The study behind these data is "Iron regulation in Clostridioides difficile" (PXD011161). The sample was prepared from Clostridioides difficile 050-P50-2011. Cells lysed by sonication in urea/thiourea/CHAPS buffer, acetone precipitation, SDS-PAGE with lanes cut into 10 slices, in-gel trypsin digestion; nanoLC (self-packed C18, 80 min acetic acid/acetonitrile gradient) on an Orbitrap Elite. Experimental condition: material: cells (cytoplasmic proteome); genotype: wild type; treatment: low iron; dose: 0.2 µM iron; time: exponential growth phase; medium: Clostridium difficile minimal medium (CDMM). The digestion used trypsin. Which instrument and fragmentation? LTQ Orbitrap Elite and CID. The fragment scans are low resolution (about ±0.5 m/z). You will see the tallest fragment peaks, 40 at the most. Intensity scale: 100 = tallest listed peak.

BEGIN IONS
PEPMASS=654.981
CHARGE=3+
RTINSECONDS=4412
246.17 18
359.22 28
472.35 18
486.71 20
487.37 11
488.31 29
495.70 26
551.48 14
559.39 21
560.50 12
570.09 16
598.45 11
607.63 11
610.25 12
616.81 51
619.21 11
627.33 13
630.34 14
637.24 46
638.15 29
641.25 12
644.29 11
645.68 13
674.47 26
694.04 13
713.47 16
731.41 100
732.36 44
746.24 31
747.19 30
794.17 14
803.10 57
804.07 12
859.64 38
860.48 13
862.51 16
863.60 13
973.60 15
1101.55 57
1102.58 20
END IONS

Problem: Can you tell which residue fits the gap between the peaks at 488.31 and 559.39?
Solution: Gap 71.08: alanine (A), residue mass 71.04.

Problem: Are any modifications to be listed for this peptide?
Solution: The answer is no.

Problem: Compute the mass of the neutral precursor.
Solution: First m/z − 1.00728, then × 3: 1961.921 Da.

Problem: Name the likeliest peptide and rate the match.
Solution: NMLLGSDLEQMGDAELAR
Estimated probability: 99%

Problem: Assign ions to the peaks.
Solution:
- y2 or b2, 246.17
- b3 or y3, 359.22
- b4, 472.35
- y4, 488.31
- y9 2+, 495.70
- b10 2+ or y10-H2O 2+, 551.48
- y5, 559.39
- b6-H2O, 598.45
- b11 2+ or y11 2+, 616.81
- b12 2+, 645.68
- y6 or y12 2+, 674.47
- b13-H2O 2+, 694.04
- b7-H2O or y7-H2O, 713.47
- y7 or b7, 731.41
- y14 2+, 746.24
- y15-H2O 2+ or b15-H2O 2+, 794.17
- y15 2+ or b15 2+, 803.10
- y16 2+ or b16 2+, 859.64
- y8, 862.51
- b9, 973.60
- b10, 1101.55
- b10 M+1, 1102.58

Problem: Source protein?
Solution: Magnesium-transporting ATPase, P-type 1 (mgtA_1, A0AAX3GZ15), residues 588 to 605 (not unique: other genes encoding it, 1).

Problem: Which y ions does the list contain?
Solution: y4, y5, y8, y9 and y14.

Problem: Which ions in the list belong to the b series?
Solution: b4, b9, b10 and b12.

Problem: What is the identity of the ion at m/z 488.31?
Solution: m/z 488.31 is assigned as y4, that is, the last 4 residues (ELAR), charge 1+.